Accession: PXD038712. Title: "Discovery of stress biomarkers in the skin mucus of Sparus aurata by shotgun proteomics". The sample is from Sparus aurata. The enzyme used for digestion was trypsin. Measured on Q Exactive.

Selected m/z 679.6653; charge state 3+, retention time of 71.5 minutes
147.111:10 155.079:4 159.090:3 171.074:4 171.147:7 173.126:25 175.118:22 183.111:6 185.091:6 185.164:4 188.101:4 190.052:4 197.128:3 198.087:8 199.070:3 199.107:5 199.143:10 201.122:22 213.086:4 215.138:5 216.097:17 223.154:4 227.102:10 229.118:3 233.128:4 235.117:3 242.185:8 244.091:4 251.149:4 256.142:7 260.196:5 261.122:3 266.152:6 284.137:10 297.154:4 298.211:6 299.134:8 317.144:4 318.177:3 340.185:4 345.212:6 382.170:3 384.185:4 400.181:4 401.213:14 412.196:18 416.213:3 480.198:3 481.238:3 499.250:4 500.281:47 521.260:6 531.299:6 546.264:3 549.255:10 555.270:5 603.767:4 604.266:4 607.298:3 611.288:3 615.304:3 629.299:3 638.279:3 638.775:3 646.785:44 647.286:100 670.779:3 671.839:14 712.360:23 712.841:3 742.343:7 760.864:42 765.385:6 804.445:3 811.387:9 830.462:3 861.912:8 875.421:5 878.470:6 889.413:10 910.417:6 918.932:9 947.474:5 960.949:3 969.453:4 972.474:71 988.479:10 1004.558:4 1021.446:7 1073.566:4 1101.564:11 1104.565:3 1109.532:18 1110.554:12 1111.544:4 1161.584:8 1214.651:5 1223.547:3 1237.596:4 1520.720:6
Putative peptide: VTNTTPWQHPYPDVPER
Reliability: 0.99
Backbone bonds with an ion: 14 of 16
Source protein: Tripartite motif containing 16 (trim16, A0A671XPR1)
Position in protein: 458-474
Protein's organism: Sparus aurata
Precursor neutral mass: 2035.974 Da
Peak labels: 175.118 (y(1)); 401.213 (y(3)); 500.281 (y(4)); 615.304 (y(5)); 712.360 (y(6)); 875.421 (y(7)); 972.474 (y(8)); 1109.532 (y(9)); 555.270 (y(9)(2+)); 1237.596 (y(10)); 1520.720 (y(12)); 760.864 (y(12)(2+)); 811.387 (y(13)(2+)); 861.912 (y(14)(2+)); 918.932 (y(15)(2+)); 969.453 (y(16)(2+)); 201.122 (b(2)); 416.213 (b(4)); 384.185 (y(3)-NH3); 546.264 (y(9)-H2O(2+)); 910.417 (y(15)-NH3(2+)); 960.949 (y(16)-NH3(2+)); 183.111 (b(2)-H2O); 297.154 (b(3)-H2O); 499.250 (b(5)-H2O); 173.126 (a(2)); 185.091 (int. PD-CO); 188.101 (int. TN-CO); 197.128 (int. VP); 198.087 (int. TN-H2O); 199.107 (int. TP); 213.086 (int. PD); 216.097 (int. TN); 227.102 (int. PE); 233.128 (int. PY-CO); 235.117 (int. HP); 256.142 (int. PW-CO); 261.122 (int. PY); 284.137 (int. PW); 299.134 (int. TNT-H2O); 317.144 (int. TNT); 412.196 (int. PWQ); 549.255 (int. PWQH); 159.090 (immonium W)